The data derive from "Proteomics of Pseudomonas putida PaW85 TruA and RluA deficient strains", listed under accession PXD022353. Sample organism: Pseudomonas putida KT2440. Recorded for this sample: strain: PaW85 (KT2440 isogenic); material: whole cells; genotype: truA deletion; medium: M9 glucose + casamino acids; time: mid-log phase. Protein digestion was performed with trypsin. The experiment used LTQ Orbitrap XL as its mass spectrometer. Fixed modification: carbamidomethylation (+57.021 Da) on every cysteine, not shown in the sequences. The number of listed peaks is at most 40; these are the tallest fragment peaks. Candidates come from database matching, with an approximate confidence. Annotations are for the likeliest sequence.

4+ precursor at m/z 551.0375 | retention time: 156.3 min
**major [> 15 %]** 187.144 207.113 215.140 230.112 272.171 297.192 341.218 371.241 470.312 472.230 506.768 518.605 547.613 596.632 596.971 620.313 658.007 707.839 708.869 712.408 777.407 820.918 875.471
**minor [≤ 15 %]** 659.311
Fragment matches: 272.171 is y2, 371.241 is y3, 470.312 is y4, 712.408 is y6, 875.471 is y7, 506.768 is y8²⁺, 708.869 is y12²⁺, 777.407 is y13²⁺, 518.605 is y13³⁺, 820.918 is y14²⁺, 547.613 is y14³⁺, 596.632 is y15³⁺, 620.313 is y16³⁺, 658.007 is y17³⁺, 230.112 is b3, 187.144 is int TL-CO, 215.140 is int TL, 596.971 is y15³⁺+i
Putative IDs:
  GATLAFSHGFSIHYNQVVPR (0.99)
Error: +1.4 ppm | Share of listed intensity explained: 74% | Bond coverage: 12 of 19 | Protein: Ketol-acid reductoisomerase (NADP(+)) (ilvC, Q88DZ0) | Neutral mass: 2200.121 Da